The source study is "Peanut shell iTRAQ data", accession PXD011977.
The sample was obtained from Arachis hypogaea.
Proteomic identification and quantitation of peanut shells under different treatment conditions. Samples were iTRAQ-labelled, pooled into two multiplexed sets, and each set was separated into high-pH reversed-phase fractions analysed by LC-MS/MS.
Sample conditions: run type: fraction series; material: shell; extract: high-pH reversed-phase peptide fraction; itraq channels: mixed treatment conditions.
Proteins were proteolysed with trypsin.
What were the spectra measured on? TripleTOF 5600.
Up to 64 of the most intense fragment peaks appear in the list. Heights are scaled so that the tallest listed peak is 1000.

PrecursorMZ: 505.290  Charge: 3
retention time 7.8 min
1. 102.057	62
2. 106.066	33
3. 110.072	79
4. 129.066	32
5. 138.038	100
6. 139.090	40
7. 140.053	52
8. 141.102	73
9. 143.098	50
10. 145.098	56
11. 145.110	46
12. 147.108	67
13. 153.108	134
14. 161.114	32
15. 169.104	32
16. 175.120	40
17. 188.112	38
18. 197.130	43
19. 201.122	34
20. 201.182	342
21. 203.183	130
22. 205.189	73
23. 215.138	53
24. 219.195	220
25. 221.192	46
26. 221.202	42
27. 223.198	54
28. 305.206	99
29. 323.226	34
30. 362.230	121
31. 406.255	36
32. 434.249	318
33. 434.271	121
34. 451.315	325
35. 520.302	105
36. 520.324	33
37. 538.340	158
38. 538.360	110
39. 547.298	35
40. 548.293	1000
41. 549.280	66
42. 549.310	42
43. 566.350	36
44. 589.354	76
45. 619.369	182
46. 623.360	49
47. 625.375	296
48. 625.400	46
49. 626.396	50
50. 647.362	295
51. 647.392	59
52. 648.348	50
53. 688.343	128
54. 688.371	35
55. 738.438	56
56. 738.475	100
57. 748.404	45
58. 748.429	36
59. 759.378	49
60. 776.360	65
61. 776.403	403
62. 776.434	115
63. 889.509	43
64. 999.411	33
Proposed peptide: (+304.21)-ENVEISSK(+304.21) (near certain)
Chemical formula: C51[13C]14H112N16[15N]2O22
Theoretical neutral mass: 1512.8609 Da
Bonds covered: 7 of 7
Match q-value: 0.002
Taxon: Arachis hypogaea
Precursor neutral mass: 1512.848 Da
Annotated peaks: 201.12 internal IS; 406.26 a1; 434.25 b1; 451.32 y1; 520.30 a2; 538.34 y2; 548.29 b2; 619.37 a3; 625.38 y3; 647.36 b3; 748.40 a4; 759.38 b4-NH3; 776.40 b4